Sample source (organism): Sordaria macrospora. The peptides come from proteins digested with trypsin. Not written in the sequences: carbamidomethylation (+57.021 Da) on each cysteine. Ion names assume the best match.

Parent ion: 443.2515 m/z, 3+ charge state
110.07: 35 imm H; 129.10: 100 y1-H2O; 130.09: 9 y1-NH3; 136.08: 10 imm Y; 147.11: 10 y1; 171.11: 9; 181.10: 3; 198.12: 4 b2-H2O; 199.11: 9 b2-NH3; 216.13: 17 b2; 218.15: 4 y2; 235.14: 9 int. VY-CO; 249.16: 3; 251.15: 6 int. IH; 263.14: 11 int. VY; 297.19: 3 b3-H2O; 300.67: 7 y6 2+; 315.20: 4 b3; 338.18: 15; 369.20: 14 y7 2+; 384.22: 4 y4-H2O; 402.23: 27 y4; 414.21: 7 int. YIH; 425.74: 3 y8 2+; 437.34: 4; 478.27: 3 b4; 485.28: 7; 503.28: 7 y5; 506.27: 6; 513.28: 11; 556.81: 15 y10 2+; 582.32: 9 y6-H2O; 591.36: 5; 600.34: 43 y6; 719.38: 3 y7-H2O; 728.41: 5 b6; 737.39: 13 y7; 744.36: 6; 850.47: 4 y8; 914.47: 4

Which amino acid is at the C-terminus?
Lysine [K].

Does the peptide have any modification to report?
None.

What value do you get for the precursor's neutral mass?
Using (m/z − 1.00728) × 3, the mass is 1326.733 Da.

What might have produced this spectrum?
SKVYIHPTPSAK
P(correct): 99%

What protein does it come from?
GTPase-activating protein GYP7 (SMACR_02536, A0A8S8ZRJ4), residues 72 to 83.

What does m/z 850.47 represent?
The annotation at m/z 850.47 is y8, which stands for the last 8 residues (IHPTPSAK), charge 1+.

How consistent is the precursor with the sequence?
Error in ppm: +2.3 (calculated m/z 443.2505).